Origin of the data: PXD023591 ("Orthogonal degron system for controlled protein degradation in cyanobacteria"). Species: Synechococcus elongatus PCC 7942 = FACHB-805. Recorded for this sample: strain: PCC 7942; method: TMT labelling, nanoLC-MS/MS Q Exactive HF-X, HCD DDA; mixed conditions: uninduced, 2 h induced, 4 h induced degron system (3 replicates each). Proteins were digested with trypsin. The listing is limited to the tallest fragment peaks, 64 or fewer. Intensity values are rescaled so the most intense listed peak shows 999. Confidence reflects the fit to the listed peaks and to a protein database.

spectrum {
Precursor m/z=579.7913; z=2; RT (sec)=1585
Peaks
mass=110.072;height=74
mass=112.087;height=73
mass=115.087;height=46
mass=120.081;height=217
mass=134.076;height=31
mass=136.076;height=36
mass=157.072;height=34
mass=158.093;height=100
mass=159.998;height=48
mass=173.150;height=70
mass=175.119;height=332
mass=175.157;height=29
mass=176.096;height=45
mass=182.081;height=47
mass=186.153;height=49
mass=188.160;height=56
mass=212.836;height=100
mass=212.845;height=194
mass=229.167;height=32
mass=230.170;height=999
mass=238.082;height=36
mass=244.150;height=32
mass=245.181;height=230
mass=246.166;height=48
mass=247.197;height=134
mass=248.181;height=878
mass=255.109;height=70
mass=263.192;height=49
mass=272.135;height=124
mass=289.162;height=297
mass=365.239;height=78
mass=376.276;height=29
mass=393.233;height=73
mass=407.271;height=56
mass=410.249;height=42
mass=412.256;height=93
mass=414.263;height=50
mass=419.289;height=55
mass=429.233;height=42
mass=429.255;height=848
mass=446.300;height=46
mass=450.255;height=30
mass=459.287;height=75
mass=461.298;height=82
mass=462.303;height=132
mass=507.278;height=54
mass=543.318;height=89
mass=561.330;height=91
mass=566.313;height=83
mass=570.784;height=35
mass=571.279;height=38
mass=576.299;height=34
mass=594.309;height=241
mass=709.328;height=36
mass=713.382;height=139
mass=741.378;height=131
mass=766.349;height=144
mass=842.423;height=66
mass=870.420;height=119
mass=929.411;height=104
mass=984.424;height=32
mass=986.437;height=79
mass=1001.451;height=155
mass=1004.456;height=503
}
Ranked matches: {"[TMT6plex]-YGGSFENR": 0.99}
PTMs: a TMT 6/10/11-plex tag on the N-terminus
Molecular formula: C48[13C]4H76N13[15N]O16
Theoretical neutral mass: 1157.5668 Da
Backbone bonds with an ion: 7 of 7
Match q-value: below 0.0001
Order not shown by the fragments: none
Assigned peaks: 175.12 is y1, 289.16 is y2, 709.33 is y6, 766.35 is y7, 393.23 is b1, 450.26 is b2, 507.28 is b3, 594.31 is b4, 741.38 is b5, 870.42 is b6, 158.09 is y1-NH3, 272.14 is y2-NH3, 576.30 is b4-H2O, 365.24 is a1, 566.31 is a4, 713.38 is a5, 842.42 is a6, 570.78 is precursor-H2O²⁺, 571.28 is precursor-NH3²⁺, 112.09 is imm. R-NH3, 120.08 is imm. F, 136.08 is imm. Y, 230.17 is intact tag